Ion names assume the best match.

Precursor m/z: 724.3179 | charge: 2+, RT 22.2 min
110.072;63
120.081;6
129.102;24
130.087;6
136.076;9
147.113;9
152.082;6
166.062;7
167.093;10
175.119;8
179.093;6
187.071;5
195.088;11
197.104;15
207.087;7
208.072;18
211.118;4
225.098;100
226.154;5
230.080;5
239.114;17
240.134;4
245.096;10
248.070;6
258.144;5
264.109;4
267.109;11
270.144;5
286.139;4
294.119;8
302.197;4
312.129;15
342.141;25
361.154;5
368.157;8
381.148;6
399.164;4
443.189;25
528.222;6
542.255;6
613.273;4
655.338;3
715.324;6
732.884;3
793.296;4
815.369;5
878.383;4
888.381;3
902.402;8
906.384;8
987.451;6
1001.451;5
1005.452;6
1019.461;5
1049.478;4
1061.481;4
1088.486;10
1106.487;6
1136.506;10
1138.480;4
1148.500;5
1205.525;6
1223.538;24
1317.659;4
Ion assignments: [(342.141, "y3 +HEG"), (443.189, "y4 +T"), (542.255, "y5 +V"), (655.338, "y6 +L"), (815.369, "y7 +C[Carbamidomethyl]"), (902.402, "y8 +S"), (1049.478, "y9 +F"), (1136.506, "y10 +S"), (1223.538, "y11 +S"), (225.098, "b2 +SH"), (312.129, "b3 +S"), (399.164, "b4 +S"), (793.296, "b7 +FSC[Carbamidomethyl]"), (906.384, "b8 +L"), (1005.452, "b9 +V"), (1106.487, "b10 +T"), (187.071, "y2-H2O"), (1205.525, "y11-H2O"), (207.087, "b2-H2O"), (294.119, "b3-H2O"), (381.148, "b4-H2O"), (528.222, "b5-H2O"), (888.381, "b8-H2O"), (987.451, "b9-H2O"), (1088.486, "b10-H2O"), (613.273, "b11-H2O^2+"), (197.104, "a2"), (878.383, "a8"), (715.324, "parent-H2O^2+"), (211.118, "int(TH-CO)"), (239.114, "int(TH)"), (248.070, "int(SC[Carbamidomethyl])"), (267.109, "int(HE)"), (361.154, "int(SC[Carbamidomethyl]L)"), (368.157, "int(THE)"), (110.072, "H immonium"), (120.081, "F immonium")]
Best match: SHSSFSC[Carbamidomethyl]LVTHEG (high, 99%)
Modifications: carbamidomethylation on C7
Bond coverage: 9 of 12
Observed mass: 1446.621 Da

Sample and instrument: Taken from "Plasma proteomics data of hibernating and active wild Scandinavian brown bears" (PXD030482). Sample organism: Ursus arctos arctos. Experimental condition: material: blood plasma (EDTA); extract: 50K MWCO filter permeate. The protease here was trypsin. These are HCD spectra acquired on Q Exactive HF.